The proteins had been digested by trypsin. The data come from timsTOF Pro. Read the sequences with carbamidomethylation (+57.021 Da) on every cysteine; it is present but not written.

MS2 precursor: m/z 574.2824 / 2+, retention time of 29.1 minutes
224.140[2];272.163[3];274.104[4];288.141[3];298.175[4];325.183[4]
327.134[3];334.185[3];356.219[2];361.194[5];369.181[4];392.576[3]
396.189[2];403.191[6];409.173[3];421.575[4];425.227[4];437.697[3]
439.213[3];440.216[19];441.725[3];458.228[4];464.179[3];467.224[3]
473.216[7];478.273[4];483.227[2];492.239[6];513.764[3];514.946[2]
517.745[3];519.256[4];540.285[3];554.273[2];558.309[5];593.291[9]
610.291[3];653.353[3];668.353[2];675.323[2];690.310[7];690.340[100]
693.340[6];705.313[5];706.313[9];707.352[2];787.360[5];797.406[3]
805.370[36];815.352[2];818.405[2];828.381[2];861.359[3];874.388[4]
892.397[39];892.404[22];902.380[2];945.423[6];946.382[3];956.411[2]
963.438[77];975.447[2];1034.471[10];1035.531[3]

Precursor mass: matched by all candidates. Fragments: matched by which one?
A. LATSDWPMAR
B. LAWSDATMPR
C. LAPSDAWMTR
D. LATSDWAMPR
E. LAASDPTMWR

Answer: E

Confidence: 0.99
What each peak is: y2 = 361.194, y3 = 492.239, y4 = 593.291, y5 = 690.340, y6 = 805.370, y6^2 = 403.191, y7 = 892.397, y8 = 963.438, y9 = 1034.471, y9^2 = 517.745, b5 = 458.228, b8 = 787.360, y7-H2O = 874.388, y7-H2O^2 = 437.697, y8-H2O = 945.423, y8-H2O^2 = 473.216, b4-H2O = 325.183, b5-H2O = 440.216, int(ASD) = 274.104